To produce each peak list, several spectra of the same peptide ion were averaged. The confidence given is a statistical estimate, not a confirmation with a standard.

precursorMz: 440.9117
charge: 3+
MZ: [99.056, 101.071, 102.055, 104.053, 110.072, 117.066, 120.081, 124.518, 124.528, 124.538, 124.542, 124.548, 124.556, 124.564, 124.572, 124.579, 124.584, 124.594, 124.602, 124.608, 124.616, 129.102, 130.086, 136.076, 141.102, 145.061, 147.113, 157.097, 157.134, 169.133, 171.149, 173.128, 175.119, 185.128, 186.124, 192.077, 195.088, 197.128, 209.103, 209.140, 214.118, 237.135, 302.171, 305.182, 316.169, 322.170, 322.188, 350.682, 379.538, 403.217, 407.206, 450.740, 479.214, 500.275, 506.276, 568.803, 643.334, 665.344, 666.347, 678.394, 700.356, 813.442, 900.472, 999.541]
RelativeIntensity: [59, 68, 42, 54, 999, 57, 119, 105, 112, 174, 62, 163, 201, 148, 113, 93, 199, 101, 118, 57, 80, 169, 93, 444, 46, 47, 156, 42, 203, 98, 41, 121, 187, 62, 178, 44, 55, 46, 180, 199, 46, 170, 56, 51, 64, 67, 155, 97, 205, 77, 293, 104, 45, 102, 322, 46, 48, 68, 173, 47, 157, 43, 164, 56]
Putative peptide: LAHVSIGHVTMR
Match probability: 99%
Modified residues: none | Molecular formula: C57H97N19O15S | Cleavages seen: 10 of 11 | Protein: Protein TraG (traG, P33790) | Order not shown by the fragments: T10-M11
Assignments: 104.05 [M immonium]; 110.07 [H immonium]; 157.13 [a2]; 175.12 [y1]; 185.13 [b2]; 322.17 [y5^2+]; 322.19 [b3]; 350.68 [y6^2+]; 379.54 [y10^3+]; 403.22 [y11^3+]; 407.21 [y3]; 450.74 [y8^2+]; 500.28 [y9^2+]; 506.28 [y4]; 568.80 [y10^2+]; 643.33 [y5]; 678.39 [b7]; 700.36 [y6]; 813.44 [y7]; 900.47 [y8]; 999.54 [y9]

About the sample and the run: The analysed material came from Escherichia coli. The fragmentation method was HCD.